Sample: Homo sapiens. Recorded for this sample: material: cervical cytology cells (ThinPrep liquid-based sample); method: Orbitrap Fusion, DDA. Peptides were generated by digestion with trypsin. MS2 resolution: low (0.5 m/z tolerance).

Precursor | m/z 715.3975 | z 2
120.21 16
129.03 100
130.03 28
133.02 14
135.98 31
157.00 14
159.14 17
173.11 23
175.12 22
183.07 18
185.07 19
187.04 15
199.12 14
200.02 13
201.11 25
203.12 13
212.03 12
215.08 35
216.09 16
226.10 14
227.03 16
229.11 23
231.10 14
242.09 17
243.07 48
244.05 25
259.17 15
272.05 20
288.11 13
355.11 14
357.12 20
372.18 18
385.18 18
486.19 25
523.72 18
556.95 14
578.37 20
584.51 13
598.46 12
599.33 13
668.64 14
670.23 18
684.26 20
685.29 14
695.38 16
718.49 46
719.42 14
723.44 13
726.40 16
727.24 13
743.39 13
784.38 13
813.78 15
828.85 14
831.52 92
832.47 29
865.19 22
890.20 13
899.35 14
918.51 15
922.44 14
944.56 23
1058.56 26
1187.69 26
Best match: IEENILSSE[Methyl]LLR
Confidence: 85%
Modified residues: methylation on E9 | Monoisotopic mass: 1428.7824 Da | Error: -1.4 ppm | Matched intensity: 34% | Backbone bonds with an ion: 7 of 11 | From protein: Desmoglein-3 (DSG3, P32926) | Species: Homo sapiens | Neutral mass: 1428.780 Da | Stretches of unproven order: I1-E2, S7-L10
Peak annotations: y1 175.12, y2 288.11, y6 718.49, y7 831.52, y8 944.56, y9 1058.56, y10 1187.69, b2 243.07, b3 372.18, b4 486.19, b5 599.33, y1-H2O 157.00, b6-NH3 695.38, a2 215.08, y6 M+1 719.42, y7 M+1 832.47